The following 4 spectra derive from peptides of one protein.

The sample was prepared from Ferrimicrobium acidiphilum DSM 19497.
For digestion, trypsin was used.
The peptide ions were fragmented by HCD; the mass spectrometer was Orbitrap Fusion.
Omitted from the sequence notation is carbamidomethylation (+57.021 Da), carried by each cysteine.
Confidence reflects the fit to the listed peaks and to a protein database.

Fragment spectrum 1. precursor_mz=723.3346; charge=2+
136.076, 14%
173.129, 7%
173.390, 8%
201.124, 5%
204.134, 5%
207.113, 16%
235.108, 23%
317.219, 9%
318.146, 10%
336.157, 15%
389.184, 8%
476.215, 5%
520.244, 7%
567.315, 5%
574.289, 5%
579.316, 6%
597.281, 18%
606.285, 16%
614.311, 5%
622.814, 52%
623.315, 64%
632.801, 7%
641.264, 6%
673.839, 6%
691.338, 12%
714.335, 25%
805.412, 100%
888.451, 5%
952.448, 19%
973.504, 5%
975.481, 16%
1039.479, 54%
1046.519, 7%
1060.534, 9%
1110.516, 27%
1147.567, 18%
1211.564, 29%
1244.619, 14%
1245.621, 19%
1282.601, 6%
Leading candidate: YATASM(+15.99)PEFDGLK, 0.99
Peak identities: 805.412 y7, 1039.479 y9, 1211.564 y11, 1110.516 y10, 714.335 precursor-H2O++, 235.108 b2, 952.448 y8, 1147.567 y11-CH4SO, 597.281 y11-H2O++, 207.113 a2, 975.481 y9-CH4SO, 606.285 y11++, 336.157 b3, 136.076 immonium Y, 691.338 y6-NH3, 318.146 b3-H2O, 317.219 y3, 389.184 b4-H2O, 632.801 y12-H2O++, 520.244 y9++, 1046.519 y10-CH4SO, 1282.601 y12, 641.264 b6, 579.316 y5, 574.289 y11-CH4SO++, 888.451 y8-CH4SO, 476.215 b5-H2O

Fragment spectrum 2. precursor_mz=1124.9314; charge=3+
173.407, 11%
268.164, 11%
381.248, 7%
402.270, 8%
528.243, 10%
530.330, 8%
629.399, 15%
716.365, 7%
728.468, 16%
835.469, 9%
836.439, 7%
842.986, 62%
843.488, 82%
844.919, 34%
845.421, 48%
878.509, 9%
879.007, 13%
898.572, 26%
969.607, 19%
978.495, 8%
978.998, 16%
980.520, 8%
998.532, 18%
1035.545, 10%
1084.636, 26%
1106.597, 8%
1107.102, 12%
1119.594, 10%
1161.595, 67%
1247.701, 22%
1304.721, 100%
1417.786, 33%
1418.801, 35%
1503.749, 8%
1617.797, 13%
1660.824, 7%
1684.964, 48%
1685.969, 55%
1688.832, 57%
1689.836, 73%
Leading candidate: ALLADIHTYYPSASNAPGLLGYN(+0.98)AGLVVQAALK, 0.99
Peak identities: 1304.721 y13, 843.488 y17++ M+1, 1689.836 b16 M+1, 1161.595 b10, 842.986 y17++, 1688.832 b16, 1685.969 y17 M+1, 845.421 b16++ M+1, 1684.964 y17, 844.919 b16++, 1084.636 y11, 898.572 y9, 1247.701 y12, 969.607 y10, 998.532 b9, 978.998 b19++ M+1, 728.468 y7, 629.399 y6, 879.007 y18++ M+1, 1617.797 b15, 1107.102 y23++ M+1, 268.164 int(PGL), 528.243 int(PSASNA), 835.469 b8, 878.509 y18++, 980.520 b9-H2O, 978.495 b19++, 1503.749 b14, 530.330 y5, 1106.597 y23++, 402.270 y4, 1660.824 a16, 381.248 int(PGLL)

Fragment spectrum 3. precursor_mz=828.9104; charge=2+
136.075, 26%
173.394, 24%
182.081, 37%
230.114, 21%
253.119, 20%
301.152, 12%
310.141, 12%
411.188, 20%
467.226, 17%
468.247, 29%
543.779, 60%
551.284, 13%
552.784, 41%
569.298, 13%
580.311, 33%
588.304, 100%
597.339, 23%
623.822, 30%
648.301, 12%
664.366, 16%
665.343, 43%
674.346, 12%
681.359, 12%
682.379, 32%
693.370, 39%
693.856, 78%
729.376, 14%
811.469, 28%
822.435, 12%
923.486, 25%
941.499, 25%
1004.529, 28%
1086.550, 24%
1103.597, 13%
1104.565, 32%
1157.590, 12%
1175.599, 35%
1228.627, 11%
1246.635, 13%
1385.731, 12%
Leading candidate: APADITIGTTYAATGAY, 0.98
Peak identities: 182.081 y1, 1175.599 b12, 1104.565 b11, 682.379 b7, 468.247 b5, 136.075 immonium Y, 941.499 b10, 923.486 b10-H2O, 1086.550 b11-H2O, 230.114 int(ATG), 253.119 y2, 411.188 y4, 664.366 b7-H2O, 1246.635 b13, 569.298 b6, 551.284 b6-H2O, 822.435 b9-H2O, 310.141 y3, 1157.590 b12-H2O, 301.152 int(AATG), 1228.627 b13-H2O

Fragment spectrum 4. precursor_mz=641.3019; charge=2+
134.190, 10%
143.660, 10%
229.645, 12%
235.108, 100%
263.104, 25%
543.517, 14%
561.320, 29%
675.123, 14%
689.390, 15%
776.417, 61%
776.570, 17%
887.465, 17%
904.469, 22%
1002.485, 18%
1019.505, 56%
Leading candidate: DFDQSQAETLK, 0.99
Peak identities: 235.108 a2, 776.417 y7, 1019.505 y9, 561.320 y5, 263.104 b2, 904.469 y8, 1002.485 y9-NH3, 689.390 y6

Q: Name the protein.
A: Leucine-specific-binding protein (livK, A0A0D8FQH3).

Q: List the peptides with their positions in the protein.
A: APADITIGTTYAATGAY (39-55), YATASMPEFDGLK (55-67), DFDQSQAETLK (196-206), ALLADIHTYYPSASNAPGLLGYNAGLVVQAALK (316-348).

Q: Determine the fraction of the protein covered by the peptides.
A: Covered: 73 of 421 residues = 17%.